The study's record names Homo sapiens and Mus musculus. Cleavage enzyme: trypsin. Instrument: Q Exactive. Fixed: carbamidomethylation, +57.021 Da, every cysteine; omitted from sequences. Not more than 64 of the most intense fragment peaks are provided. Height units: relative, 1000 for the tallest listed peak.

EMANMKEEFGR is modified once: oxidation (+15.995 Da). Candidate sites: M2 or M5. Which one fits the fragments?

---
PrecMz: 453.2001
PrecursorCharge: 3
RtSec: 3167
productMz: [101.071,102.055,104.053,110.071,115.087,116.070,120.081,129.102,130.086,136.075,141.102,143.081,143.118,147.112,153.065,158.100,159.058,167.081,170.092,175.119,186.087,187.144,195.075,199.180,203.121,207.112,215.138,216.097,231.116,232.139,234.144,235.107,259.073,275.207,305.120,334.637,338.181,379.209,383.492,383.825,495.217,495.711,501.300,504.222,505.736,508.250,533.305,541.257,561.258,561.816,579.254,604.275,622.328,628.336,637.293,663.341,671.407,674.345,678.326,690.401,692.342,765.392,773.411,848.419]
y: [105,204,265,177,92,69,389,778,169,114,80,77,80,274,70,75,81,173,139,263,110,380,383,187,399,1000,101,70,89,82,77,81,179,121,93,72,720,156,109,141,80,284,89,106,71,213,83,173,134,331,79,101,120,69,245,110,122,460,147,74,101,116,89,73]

Evidence: y(8)^2 at 505.736 and y(9)^2 at 541.257. Fits M2. Does not fit M5. The modification is placed on M2, which gives EM[+15.9949]ANMKEEFGR.

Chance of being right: 99%
What each peak is: a(1) (102.06), imm(M) (104.05), imm(F) (120.08), y(1) (175.12), y(2) (232.14), b(2)-18 (259.07), y(3) (379.21), y(8)^2 (505.74), y(4) (508.25), y(9)^2 (541.26), y(5) (637.29), y(6) (765.39)